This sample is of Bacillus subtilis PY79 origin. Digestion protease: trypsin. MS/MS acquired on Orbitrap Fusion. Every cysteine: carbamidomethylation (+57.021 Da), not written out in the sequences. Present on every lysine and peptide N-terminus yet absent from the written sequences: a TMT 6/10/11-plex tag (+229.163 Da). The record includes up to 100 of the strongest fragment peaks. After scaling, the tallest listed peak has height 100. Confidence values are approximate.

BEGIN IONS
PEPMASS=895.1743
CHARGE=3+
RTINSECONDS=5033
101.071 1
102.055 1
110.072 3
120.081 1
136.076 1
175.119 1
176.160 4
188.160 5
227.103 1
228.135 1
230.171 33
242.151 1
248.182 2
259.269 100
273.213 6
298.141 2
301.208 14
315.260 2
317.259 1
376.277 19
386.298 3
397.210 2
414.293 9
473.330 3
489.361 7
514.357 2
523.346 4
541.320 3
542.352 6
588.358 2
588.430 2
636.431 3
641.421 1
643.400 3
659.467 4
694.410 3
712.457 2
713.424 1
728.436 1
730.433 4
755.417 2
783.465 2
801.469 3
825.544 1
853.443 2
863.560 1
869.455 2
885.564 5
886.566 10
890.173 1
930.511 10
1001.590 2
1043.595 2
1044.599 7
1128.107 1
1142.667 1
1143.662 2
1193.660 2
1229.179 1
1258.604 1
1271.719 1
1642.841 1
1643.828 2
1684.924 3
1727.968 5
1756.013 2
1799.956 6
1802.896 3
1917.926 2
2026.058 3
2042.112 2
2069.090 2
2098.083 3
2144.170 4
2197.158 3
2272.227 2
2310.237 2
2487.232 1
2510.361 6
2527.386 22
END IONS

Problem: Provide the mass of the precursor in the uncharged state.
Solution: Neutral mass = 3 × (m/z − 1.00728) = 2682.501 Da.

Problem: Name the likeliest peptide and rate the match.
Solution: ALQTSAELVQAGERDPEAVIK
Confidence: confident

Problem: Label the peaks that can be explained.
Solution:
376.277 y1
489.361 y2
588.430 y3
659.467 y4
885.564 y6
301.208 b1
414.293 b2
542.352 b3
643.400 b4
730.433 b5
801.469 b6
930.511 b7
1043.595 b8
1142.667 b9
783.465 b6-H2O
273.213 a1
386.298 a2
514.357 a3
298.141 int. PEA
397.210 int. PEAV
101.071 Q immonium
102.055 E immonium
230.171 intact tag

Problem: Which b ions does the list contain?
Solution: b1, b2, b3, b4, b5, b6, b7, b8 and b9.

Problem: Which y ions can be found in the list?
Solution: y1, y2, y3, y4 and y6.

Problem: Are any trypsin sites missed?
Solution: Total missed: 1 (after R14).